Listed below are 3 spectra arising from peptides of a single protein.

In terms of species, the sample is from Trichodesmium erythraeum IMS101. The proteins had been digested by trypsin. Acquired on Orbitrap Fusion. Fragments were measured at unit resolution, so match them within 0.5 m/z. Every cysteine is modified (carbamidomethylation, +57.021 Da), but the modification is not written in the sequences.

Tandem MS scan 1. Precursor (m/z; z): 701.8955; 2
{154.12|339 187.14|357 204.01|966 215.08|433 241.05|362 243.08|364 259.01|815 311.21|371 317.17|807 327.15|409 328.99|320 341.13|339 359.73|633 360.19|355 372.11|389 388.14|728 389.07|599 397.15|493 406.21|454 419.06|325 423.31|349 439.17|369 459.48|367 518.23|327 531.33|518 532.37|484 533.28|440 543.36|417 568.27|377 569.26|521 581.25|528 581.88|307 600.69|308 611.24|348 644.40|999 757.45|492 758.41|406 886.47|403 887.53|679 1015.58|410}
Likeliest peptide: (pyro)-QYLEELLTLLGK
ID confidence: near certain
Fragment annotation:
204.01,y2
317.17,y3
531.33,y5
644.40,y6
757.45,y7
886.47,y8
1015.58,y9
388.14,b3
360.19,a3

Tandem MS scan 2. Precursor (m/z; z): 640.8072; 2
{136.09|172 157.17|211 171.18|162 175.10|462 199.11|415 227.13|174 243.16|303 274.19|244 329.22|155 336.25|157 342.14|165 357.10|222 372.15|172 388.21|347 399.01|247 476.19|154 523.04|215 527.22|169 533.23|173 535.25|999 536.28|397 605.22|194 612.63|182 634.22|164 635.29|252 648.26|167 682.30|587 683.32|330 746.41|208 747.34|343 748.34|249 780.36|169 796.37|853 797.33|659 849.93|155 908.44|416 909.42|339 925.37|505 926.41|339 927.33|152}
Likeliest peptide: (pyro)-QMIENFFNVR
ID confidence: near certain
Fragment annotation:
175.10,y1
274.19,y2
388.21,y3
535.25,y4
682.30,y5
342.14,y5^2
796.37,y6
925.37,y7
243.16,b2
746.41,b6
157.17,y1-H2O
536.28,y4 M+1
683.32,y5 M+1
926.41,y7 M+1

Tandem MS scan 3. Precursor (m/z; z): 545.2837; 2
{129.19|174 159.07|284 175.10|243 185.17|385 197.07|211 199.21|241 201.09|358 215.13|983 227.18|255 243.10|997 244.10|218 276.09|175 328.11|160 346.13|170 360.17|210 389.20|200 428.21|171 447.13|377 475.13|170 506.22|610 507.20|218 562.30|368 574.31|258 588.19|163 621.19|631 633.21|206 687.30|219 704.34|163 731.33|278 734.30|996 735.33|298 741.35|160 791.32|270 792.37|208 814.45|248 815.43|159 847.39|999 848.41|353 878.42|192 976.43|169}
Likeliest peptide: LEILDCQAK
ID confidence: near certain
Fragment annotation:
346.13,y3
506.22,y4
621.19,y5
734.30,y6
847.39,y7
976.43,y8
243.10,b2
201.09,y2-NH3
215.13,a2
328.11,a3 or y3-H2O
507.20,y4 M+1
735.33,y6 M+1
848.41,y7 M+1

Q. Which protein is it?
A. DUF4351 domain-containing protein (Tery_3289, Q10ZC5).

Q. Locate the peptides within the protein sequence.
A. QYLEELLTLLGK (12-23), LEILDCQAK (77-85), QMIENFFNVR (274-283).

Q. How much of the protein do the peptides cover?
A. Coverage 10% (31/324 residues).